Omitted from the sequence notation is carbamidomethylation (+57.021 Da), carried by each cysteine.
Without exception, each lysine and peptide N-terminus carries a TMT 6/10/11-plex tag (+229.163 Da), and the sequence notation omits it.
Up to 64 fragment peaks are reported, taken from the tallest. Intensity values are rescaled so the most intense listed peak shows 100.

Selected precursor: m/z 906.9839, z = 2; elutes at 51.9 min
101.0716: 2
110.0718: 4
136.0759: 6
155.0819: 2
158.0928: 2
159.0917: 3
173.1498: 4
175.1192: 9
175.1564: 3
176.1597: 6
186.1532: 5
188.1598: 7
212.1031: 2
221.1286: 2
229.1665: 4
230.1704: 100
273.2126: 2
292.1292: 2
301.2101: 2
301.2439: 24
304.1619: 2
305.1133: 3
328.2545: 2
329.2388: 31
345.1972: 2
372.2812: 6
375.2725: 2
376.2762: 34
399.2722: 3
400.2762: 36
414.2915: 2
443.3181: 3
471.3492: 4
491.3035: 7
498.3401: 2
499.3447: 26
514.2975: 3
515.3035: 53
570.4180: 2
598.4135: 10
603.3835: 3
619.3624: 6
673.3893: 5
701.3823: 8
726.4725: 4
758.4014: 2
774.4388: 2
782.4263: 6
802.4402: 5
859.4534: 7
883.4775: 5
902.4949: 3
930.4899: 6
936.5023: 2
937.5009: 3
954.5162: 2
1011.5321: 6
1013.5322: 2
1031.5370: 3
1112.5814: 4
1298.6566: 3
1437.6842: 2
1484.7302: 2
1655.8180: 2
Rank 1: VADWTGATYQDK
Certainty: 0.99
Other possibilities: nothing close
Modified residues: only the fixed ones | Mass error: +4.0 ppm | Intensity explained: 73% | Bonds covered: 11 of 11 | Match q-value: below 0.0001 | Measured neutral mass: 1811.953 Da | Residues whose order the peaks leave open: none
What each peak is: {"101.07": "Q immonium", "136.08": "Y immonium", "159.09": "W immonium", "230.17": "cleaved tag", "292.13": "internal YQ", "301.24": "a(1)", "329.24": "b(1)", "372.28": "a(2)", "376.28": "y(1)", "400.28": "b(2)", "491.30": "y(2)", "515.30": "b(3)", "619.36": "y(3)", "673.39": "a(4)", "701.38": "b(4)", "782.43": "y(4)", "859.45": "b(6)", "883.48": "y(5)", "902.49": "a(7)", "930.49": "b(7)", "936.50": "y(6)-18", "954.52": "y(6)", "1011.53": "y(7)", "1013.53": "b(8)-18", "1031.54": "b(8)", "1112.58": "y(8)", "1298.66": "y(9)", "1437.68": "b(11)", "1484.73": "y(11)"}

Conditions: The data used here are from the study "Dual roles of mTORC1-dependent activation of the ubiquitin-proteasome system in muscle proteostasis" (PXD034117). The sample is from Mus musculus. Conditions of this sample: material: skeletal muscle. The sample was digested using trypsin. The instrument was Q Exactive HF.